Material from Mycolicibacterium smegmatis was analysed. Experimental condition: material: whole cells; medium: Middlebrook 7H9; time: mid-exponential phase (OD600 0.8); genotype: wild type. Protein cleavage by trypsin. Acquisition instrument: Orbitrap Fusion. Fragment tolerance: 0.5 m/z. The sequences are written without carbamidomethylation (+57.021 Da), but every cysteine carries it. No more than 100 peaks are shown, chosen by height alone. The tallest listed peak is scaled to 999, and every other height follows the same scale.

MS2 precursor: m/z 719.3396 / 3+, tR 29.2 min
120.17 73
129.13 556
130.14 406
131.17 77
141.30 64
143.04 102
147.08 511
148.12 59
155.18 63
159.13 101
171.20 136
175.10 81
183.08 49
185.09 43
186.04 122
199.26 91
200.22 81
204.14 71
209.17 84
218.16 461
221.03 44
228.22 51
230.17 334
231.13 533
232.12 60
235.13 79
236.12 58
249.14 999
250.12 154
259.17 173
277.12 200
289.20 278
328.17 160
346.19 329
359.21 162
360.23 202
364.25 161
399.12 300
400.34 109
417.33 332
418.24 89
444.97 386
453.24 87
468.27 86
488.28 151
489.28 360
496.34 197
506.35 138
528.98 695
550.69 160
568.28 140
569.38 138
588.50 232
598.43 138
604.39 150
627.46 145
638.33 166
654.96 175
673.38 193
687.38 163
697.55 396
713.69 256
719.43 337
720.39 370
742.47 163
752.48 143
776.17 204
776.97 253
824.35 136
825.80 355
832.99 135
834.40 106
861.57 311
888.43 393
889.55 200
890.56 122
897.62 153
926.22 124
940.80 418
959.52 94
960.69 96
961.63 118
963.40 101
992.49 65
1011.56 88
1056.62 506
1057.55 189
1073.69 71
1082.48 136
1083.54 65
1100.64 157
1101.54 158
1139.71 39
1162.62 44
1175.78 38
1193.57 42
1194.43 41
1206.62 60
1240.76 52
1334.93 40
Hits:
1. EFSAAVKDDHPAHFDEAAAK	0.99
Calculated monoisotopic mass: 2154.9970 Da; Precursor error: -0.0 ppm; Backbone bonds with an ion: 15 of 19; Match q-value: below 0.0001; From protein: UPF0336 protein MSMEG_0948 (MSMEG_0948, A0QR13); Protein's organism: Mycolicibacterium smegmatis; Precursor neutral mass: 2154.997 Da; Residues the ladder does not order: E1-F2, V6-D8, H13-F14
What each peak is:
- 120.17: Imm-F
- 129.13: y1-H2O
- 147.08: y1
- 218.16: y2
- 249.14: a2
- 259.17: b2-H2O
- 277.12: b2
- 289.20: y3
- 346.19: b3-H2O
- 360.23: y4
- 364.25: b3
- 444.97: y8++
- 488.28: b5-H2O
- 489.28: y5
- 506.35: b5
- 528.98: y10++
- 598.43: y17+++
- 604.39: y6
- 627.46: y18+++
- 654.96: y12++
- 713.69: precursor-H2O+++
- 825.80: y15++
- 834.40: b15++
- 861.57: y16++
- 888.43: y8
- 889.55: y8 iso1
- 940.80: y18++
- 959.52: y9
- 963.40: b9
- 1056.62: y10
- 1057.55: y10 iso1
- 1082.48: b10-H2O
- 1083.54: b10-H2O iso1
- 1100.64: b10
- 1193.57: y11